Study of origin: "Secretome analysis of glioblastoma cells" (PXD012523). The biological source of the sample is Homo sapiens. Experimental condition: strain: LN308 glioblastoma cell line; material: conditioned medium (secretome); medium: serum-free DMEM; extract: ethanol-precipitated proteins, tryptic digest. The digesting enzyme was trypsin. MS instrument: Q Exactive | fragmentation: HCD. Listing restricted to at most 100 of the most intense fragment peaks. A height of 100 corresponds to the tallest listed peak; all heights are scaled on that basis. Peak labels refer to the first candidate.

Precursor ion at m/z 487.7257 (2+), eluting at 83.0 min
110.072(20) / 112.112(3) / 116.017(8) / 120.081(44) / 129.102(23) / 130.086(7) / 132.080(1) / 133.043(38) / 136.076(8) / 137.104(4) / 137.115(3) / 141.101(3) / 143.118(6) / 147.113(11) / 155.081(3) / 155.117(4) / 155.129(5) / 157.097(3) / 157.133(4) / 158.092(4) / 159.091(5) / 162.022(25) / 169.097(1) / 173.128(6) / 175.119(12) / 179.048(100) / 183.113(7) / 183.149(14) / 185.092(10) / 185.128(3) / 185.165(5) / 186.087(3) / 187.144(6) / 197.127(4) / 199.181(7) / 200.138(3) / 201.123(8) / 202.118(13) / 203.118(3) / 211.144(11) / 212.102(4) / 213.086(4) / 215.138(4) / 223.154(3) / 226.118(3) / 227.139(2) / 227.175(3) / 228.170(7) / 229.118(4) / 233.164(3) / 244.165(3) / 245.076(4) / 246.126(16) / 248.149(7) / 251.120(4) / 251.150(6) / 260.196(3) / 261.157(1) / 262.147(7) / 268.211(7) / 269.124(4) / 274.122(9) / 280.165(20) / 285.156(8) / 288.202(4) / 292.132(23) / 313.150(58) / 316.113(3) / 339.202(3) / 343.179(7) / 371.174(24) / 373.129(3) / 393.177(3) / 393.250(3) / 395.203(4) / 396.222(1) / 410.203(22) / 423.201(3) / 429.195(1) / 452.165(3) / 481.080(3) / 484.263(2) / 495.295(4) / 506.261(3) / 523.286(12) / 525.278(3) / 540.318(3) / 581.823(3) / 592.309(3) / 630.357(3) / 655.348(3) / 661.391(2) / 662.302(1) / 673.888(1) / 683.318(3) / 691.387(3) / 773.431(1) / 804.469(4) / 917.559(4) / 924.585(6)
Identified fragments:
179.048	y1
313.150	b3
133.043	Imm-C(cam)
371.174	internal PLC(cam)
292.132	y2
410.203	b4
523.286	b5
185.092	b2
274.122	y2-H2O
285.156	a3
495.295	a5
339.202	internal QPL
393.177	b4-NH3
506.261	b5-NH3
452.165	y3
157.097	a2
683.318	b6
662.302	y5
396.222	internal GQPL
Peptide matches:
  (+26)-TGQPLC(cam)IC(cam) (probable, 90%)
Mass error: +0.7 ppm; From protein: Histidine--tRNA ligase, cytoplasmic (HARS1, P12081); Residues: 502-509; Taxon: Homo sapiens; Measured neutral mass: 973.437 Da; Order not fixed by the main ion series: T1-G2